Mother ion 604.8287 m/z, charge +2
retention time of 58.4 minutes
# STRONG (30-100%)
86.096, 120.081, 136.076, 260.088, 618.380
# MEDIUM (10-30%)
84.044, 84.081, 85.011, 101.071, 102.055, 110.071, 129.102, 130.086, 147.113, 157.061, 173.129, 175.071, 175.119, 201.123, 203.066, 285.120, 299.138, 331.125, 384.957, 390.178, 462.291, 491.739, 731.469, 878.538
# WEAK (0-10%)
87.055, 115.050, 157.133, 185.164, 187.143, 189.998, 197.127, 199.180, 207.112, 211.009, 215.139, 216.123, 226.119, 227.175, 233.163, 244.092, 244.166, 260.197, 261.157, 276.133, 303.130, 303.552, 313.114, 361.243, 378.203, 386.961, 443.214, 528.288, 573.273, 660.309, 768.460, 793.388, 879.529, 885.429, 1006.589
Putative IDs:
1. SDGAFLGVTTLK (0.99)
Molecular formula: C54H89N13O18 | Calculated monoisotopic mass: 1207.6449 Da | Mass error: -1.7 ppm | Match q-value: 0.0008 | Precursor neutral mass: 1207.643 Da | Residues the ladder does not order: S1-D2, G7-V8
Explained peaks: 147.11 y1 +K | 260.20 y2 +L | 361.24 y3 +T | 462.29 y4 +T | 618.38 y6 +GV | 731.47 y7 +L | 878.54 y8 +F | 1006.59 y10 +GA | 203.07 b2 +SD | 260.09 b3 +G | 331.13 b4 +A | 129.10 y1-18 | 130.09 y1-17 | 313.11 b4-18 | 573.27 b6-18 | 175.07 a2 | 303.13 a4 | 173.13 VT-28 internal | 187.14 TL-28 internal | 197.13 TL-18 internal | 201.12 VT internal | 215.14 TL internal | 233.16 FL-28 internal | 244.09 DGA internal | 261.16 FL internal | 276.13 GAF internal | 84.08 K-17 immonium | 86.10 L/I immonium | 120.08 F immonium

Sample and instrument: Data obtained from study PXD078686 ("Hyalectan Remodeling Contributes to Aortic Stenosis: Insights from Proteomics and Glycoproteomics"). Derived from Homo sapiens. Sample conditions: material: aortic valve leaflet; extract: 4 M guanidine hydrochloride extract (core matrisome), deglycosylated. The protein sample was treated with trypsin for digestion. Tandem mass spectra were obtained on Q Exactive HF by means of HCD fragmentation.